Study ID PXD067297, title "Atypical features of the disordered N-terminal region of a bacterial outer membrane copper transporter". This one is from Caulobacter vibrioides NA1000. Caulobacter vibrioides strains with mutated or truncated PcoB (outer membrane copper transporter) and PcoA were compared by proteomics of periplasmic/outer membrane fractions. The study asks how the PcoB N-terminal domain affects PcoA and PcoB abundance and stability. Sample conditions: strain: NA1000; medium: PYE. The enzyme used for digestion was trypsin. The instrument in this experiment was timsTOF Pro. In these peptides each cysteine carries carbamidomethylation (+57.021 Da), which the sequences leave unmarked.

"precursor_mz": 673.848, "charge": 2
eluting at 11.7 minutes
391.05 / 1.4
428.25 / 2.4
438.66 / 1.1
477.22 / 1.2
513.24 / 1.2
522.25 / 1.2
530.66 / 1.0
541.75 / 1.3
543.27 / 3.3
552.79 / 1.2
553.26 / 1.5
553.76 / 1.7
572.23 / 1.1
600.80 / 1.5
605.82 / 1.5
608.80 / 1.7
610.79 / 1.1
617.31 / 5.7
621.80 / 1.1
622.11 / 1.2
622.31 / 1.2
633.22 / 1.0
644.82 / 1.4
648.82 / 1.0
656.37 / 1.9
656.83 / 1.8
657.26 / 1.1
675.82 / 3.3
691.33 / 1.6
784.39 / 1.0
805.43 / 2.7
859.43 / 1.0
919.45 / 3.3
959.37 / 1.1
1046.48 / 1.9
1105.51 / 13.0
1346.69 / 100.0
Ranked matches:
#1 LKGEDLSDADRK 0.99
Calculated monoisotopic mass: 1345.6838 Da; Intensity explained: 80%; Bonds covered: 6 of 11; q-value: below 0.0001; Neutral mass: 1345.681 Da; Stretches of unproven order: G3-E4, S7-R11
Ion assignments: b4 at 428.25, b5 at 543.27, y10^2 at 553.26, y10^2+i at 553.76, b11^2 at 600.80, y11-17^2 at 608.80, y11^2 at 617.31, b6 at 656.37, y6 at 691.33, y8 at 919.45, y10 at 1105.51, precursor at 1346.69